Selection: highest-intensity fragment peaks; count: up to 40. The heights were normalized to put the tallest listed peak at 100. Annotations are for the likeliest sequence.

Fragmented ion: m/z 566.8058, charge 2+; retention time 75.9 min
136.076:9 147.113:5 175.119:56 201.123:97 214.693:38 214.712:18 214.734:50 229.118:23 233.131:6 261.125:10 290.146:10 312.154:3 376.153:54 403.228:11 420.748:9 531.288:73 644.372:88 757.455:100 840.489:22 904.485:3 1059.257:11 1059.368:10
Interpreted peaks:
* 175.119 = y1
* 290.146 = y2
* 403.228 = y3
* 531.288 = y4
* 644.372 = y5
* 757.455 = y6
* 904.485 = y7
* 229.118 = b2
* 376.153 = b3
* 840.489 = y7-CH4SO
* 312.154 = b3-CH4SO
* 201.123 = a2
* 233.131 = internal LM(ox)-CO
* 261.125 = internal LM(ox)
Best match: DLM(ox)LLQLDR [very strong, 99%]
Modified residues: oxidation on M3
Monoisotopic mass: 1131.5958 Da
Precursor error: +1.1 ppm
Share of listed intensity explained: 79%
Bonds covered: 7 of 8
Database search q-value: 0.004
Protein's organism: Homo sapiens
Neutral mass: 1131.597 Da

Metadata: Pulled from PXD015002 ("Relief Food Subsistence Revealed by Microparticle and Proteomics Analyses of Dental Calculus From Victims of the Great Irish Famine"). Species: Homo sapiens. Experimental condition: material: dental calculus (archaeological). The sample was digested using trypsin. Analysis was carried out on Q Exactive.